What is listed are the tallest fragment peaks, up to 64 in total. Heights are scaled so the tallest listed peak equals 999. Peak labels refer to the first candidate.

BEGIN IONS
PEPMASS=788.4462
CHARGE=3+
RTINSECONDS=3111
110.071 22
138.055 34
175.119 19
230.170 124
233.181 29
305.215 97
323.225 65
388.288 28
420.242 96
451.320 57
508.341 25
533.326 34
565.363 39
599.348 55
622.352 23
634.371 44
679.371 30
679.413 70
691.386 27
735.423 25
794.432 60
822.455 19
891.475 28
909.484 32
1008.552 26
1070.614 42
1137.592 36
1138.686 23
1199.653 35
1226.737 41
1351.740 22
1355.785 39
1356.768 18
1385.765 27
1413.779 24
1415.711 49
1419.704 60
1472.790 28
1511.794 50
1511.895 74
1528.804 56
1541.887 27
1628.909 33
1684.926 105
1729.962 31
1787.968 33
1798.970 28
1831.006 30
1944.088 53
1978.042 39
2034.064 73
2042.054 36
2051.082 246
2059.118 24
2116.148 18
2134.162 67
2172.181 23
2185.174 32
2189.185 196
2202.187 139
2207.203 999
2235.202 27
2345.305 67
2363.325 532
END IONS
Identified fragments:
ion	m/z
y1	451.320
y2	508.341
y3	565.363
y4	679.413
y5	794.432
y6	1226.737
y7	1355.785
y9	1541.887
y10	1628.909
y11	1729.962
y12	1831.006
y13	1944.088
b1	420.242
b2	533.326
b3	634.371
b4	735.423
b5	822.455
b6	909.484
b7	1008.552
b8	1137.592
b10	1684.926
b11	1798.970
b6-H2O	891.475
parent	2363.325
tag ion	305.215
Leading candidate: [TMTpro]-DLTTSSVEK[TMTpro]DNGGK[TMTpro]
Confidence in the match: 99%
Mods: a TMTpro tag on the N-terminus, a TMTpro tag on K9 and a TMTpro tag on K14
Monoisotopic mass: 2362.3162 Da
Mass error: +0.3 ppm
Intensity explained: 35%
Protein: Microtubule-associated protein 1B (Map1b, P15205)
Organism: Rattus norvegicus
Measured neutral mass: 2362.317 Da
Order not fixed by the main ion series: none

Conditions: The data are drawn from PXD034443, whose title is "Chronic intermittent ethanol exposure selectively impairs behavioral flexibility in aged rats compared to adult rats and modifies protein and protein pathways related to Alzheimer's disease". This one is from Rattus norvegicus. Conditions of this sample: material: hippocampus; time: young adult (8 weeks old at start); tmt mix: ethanol gavage and water gavage rats; fraction: 1. Protease for the digest: trypsin. The instrument used was Q Exactive HF.